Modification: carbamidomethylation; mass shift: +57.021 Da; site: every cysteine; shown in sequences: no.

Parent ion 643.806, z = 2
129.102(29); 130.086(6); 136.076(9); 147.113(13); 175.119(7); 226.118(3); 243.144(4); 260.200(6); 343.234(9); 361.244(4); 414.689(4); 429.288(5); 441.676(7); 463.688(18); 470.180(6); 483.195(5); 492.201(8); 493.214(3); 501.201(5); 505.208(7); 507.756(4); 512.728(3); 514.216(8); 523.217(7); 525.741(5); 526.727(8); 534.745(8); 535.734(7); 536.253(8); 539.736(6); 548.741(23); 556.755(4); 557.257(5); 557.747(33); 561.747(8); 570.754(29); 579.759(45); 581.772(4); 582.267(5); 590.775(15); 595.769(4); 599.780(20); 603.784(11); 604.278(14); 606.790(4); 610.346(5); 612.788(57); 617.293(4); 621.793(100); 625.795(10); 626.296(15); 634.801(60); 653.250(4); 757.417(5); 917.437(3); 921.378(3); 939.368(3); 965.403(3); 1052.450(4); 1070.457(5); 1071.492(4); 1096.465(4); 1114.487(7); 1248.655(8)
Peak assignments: 147.11 y1+ +K; 260.20 y2+ +L; 361.24 y3+ +T; 514.22 y4+ +D(+37.95); 579.76 y10++; 243.14 b2+ +KN; 463.69 b8++; 570.75 b10++ +TL; 129.10 y1-H2O+; 130.09 y1-NH3+; 343.23 y3-H2O+; 226.12 b2-NH3+; 505.21 b9-H2O++; 561.75 b10-H2O++; 634.80 precursor-H2O++
Putative peptide: KNSGVTWDTLK plus a calcium ion in place of two protons (+37.947 Da), site not determined - good
Precursor neutral mass: 1285.597 Da

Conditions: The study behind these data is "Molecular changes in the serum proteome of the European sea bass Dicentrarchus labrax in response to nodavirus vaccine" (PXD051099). The sample originates from Dicentrarchus labrax. Sample details: material: blood serum. Proteolysis: trypsin. The instrument was Orbitrap Exploris 480.